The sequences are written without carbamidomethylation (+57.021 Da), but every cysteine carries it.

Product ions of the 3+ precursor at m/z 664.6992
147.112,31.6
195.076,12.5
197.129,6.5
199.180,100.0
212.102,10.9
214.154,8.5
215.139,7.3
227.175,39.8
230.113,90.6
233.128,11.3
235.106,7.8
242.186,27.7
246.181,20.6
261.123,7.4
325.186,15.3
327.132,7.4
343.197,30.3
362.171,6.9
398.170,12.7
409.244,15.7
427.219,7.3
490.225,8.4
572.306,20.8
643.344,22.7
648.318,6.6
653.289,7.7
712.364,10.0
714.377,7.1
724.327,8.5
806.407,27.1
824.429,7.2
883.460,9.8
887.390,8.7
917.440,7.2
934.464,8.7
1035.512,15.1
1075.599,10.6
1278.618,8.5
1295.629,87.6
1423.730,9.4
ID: ILTQLKPYTQYAYYVK (high, 99%)
Elemental formula: C97H146N20O25
Monoisotopic mass: 1991.0768 Da
Error: -0.5 ppm
Intensity explained: 92%
Observed mass: 1991.076 Da
Order taken from the database: T3-L5, P7-Y8
Peak identities:
- 147.112: y(1)
- 197.129: int(LT-H2O)
- 199.180: a(2)
- 212.102: int(TQ-H2O)
- 215.139: int(LT)
- 227.175: b(2)
- 230.113: int(TQ)
- 233.128: int(PY-CO)
- 235.106: int(YA)
- 242.186: int(LK)
- 246.181: y(2)
- 261.123: int(PY)
- 325.186: int(LTQ-H2O)
- 327.132: int(YY)
- 343.197: int(LTQ)
- 362.171: int(PYT)
- 398.170: int(YAY)
- 409.244: y(3)
- 490.225: int(PYTQ)
- 572.306: y(4)
- 643.344: y(5)
- 648.318: y(10)²⁺
- 653.289: int(PYTQY)
- 712.364: y(11)²⁺
- 724.327: int(PYTQYA)
- 806.407: y(6)
- 824.429: y(13)-NH3²⁺
- 883.460: y(14)²⁺
- 917.440: y(7)-NH3
- 934.464: y(7)
- 1035.512: y(8)
- 1295.629: y(10)
- 1423.730: y(11)

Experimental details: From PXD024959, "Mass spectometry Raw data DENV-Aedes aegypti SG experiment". Species listed for the study: Aedes aegypti and Dengue virus. The digesting enzyme was trypsin.